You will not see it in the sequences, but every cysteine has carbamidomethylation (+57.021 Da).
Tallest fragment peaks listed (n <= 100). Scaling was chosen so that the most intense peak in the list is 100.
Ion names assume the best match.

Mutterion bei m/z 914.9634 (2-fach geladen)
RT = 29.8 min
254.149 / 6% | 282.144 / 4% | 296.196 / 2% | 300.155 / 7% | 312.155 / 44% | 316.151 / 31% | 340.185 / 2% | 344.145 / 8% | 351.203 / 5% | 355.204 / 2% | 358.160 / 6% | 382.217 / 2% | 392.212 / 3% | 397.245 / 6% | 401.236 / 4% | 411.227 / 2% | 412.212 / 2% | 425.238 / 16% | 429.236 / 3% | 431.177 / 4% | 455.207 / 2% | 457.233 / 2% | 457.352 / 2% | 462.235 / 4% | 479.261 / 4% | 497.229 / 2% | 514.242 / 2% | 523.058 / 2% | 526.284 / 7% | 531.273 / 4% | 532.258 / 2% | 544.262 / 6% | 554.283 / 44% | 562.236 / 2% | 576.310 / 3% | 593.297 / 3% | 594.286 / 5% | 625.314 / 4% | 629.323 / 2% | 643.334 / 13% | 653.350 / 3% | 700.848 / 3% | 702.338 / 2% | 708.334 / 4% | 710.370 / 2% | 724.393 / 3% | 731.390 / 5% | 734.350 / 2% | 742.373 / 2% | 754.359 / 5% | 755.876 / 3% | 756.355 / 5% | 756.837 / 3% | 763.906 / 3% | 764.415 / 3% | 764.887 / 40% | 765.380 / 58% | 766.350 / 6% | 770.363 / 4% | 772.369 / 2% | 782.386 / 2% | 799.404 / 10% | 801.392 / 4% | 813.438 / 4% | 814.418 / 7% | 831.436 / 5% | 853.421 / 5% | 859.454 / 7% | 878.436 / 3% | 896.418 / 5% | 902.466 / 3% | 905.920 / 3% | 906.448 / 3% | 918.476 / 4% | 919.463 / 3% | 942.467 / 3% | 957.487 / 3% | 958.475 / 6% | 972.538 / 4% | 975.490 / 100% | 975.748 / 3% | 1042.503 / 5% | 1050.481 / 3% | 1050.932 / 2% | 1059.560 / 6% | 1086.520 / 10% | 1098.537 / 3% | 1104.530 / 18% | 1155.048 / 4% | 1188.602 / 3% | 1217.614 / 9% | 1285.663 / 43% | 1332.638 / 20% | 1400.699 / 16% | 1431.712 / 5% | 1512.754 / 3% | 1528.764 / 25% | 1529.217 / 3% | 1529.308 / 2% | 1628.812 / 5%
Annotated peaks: 316.151 b(3) | 344.145 int DID | 355.204 y(3)-H2O | 411.227 b(4)-H2O | 429.236 b(4) | 457.233 int LDID | 514.242 y(5)-NH3 | 531.273 y(5) | 544.262 b(5) | 643.334 y(12)^2 | 700.848 y(13)^2 | 731.390 y(7) | 770.363 b(7) | 859.454 y(8) | 906.448 precursor-NH3^2 | 972.538 y(9) | 1059.560 y(10) | 1098.537 b(10) | 1188.602 y(11) | 1285.663 y(12) | 1400.699 y(13) | 1628.812 y(15)
Best candidate: SLDIDPESLQSLSAEPK
P(correct): 0.99
PTMs: none
Chemical formula: C78H129N19O31
Theoretical neutral mass: 1827.9102 Da
Mass error: +1.1 ppm
Matched intensity: 22%
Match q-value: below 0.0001
Species: Myxococcus xanthus
Residues the ladder does not order: S1-L2, S11-L12, S13-K17

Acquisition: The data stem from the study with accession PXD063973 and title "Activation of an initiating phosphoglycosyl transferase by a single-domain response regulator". The sample was obtained from Myxococcus xanthus DK 1622. Experimental condition: strain: DK1622 background; material: cells. Proteins were subjected to digestion with trypsin. Peptides were fragmented with HCD and the spectra were recorded on Orbitrap Exploris 480.